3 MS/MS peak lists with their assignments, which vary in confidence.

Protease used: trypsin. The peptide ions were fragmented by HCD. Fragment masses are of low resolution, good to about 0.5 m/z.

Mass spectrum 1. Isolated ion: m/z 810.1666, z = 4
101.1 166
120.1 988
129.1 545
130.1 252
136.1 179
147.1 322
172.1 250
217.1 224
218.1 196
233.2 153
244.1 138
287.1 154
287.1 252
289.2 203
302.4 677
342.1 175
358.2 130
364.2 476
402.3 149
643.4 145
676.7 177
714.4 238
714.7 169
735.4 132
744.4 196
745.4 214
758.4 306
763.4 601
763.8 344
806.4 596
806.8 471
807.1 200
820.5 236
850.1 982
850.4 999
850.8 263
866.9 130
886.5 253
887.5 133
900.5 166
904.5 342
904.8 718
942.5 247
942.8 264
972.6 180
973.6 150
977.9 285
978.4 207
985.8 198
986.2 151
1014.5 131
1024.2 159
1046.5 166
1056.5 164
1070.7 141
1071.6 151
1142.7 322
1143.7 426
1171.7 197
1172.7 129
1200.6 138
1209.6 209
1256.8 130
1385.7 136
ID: no reliable match

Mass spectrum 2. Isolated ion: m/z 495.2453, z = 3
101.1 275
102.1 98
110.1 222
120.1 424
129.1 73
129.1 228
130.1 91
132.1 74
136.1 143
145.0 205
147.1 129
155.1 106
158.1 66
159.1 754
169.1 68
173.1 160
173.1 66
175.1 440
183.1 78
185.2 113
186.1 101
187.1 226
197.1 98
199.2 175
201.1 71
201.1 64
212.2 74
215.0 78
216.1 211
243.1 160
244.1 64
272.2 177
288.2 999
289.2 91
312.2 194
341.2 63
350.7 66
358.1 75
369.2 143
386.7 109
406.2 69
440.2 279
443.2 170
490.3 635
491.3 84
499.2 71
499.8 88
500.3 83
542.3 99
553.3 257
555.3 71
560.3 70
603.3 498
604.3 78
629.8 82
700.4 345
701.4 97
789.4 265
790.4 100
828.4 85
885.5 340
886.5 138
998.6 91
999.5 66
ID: EGEGLLPSPGWEGR (weak, 40%) / EGISRLM[Oxidation]QNYEK (very weak, 10%) / something else (weak, 50%)
Fragment assignments under the best match:
158.1	y1-NH3+
159.1	imm(W)
169.1	b2-H2O+
175.1	y1+
187.1	b2+
215.0	y2-NH3+
288.2	a3+
443.2	y8++
499.8	y9++
553.3	b11-H2O++
885.5	y8+
886.5	y8+ M+1
998.6	y9+
999.5	y9+ M+1

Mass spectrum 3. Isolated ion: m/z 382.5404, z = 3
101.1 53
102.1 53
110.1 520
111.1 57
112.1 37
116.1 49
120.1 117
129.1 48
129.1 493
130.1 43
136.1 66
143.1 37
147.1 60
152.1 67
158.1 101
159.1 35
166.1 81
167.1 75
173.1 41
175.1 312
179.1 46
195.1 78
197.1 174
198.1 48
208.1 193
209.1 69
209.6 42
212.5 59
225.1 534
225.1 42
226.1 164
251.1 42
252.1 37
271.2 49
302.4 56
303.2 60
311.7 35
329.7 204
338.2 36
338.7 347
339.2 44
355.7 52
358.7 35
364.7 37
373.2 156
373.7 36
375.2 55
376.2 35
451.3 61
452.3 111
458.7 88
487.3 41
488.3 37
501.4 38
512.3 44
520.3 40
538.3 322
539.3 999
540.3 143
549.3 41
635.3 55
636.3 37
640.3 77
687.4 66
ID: ATGTGWALGVGR (very weak, 35%) / TKFEQHTVR (very weak, 10%) / something else (weak, 55%)
Fragment assignments under the best match:
158.1	y1-NH3+
166.1	y3++ or b4++
173.1	b2+
175.1	y1+
458.7	y9++
501.4	y5+